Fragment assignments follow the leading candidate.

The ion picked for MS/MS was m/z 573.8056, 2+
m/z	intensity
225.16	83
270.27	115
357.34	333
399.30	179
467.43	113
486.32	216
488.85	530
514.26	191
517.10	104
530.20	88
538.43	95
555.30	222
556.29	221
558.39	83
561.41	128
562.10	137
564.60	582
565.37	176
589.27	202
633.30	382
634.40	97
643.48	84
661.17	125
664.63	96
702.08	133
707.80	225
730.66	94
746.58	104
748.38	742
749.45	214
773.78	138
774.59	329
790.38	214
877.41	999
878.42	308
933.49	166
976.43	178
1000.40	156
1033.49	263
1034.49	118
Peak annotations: 270.27 is b3, 357.34 is y3, 399.30 is b4, 486.32 is y4, 488.85 is y8^2+, 514.26 is b5, 564.60 is prec-18^2+, 633.30 is y5, 634.40 is y5 isotope, 661.17 is b6, 748.38 is y6, 749.45 is y6 isotope, 790.38 is b7, 877.41 is y7, 878.42 is y7 isotope, 976.43 is y8, 1000.40 is b9, 1033.49 is y9, 1034.49 is y9 isotope
Proposed sequence: LGVEDFEPIK
Match probability: 99%
Also possible: none in contention
Modified residues: none; Formula: C53H83N11O17; Mass error: -0.2 ppm; Share of listed intensity explained: 66%; Backbone bonds with an ion: 8 of 9; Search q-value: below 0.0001; Precursor neutral mass: 1145.597 Da

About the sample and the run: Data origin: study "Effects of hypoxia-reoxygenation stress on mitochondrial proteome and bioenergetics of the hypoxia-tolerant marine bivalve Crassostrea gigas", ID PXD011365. Taxonomy: Magallana gigas. The sample: material: gill mitochondria; extract: phosphoprotein-enriched mitochondrial proteins. Proteins were proteolysed with trypsin. The fragment scans are low resolution (about ±0.5 m/z).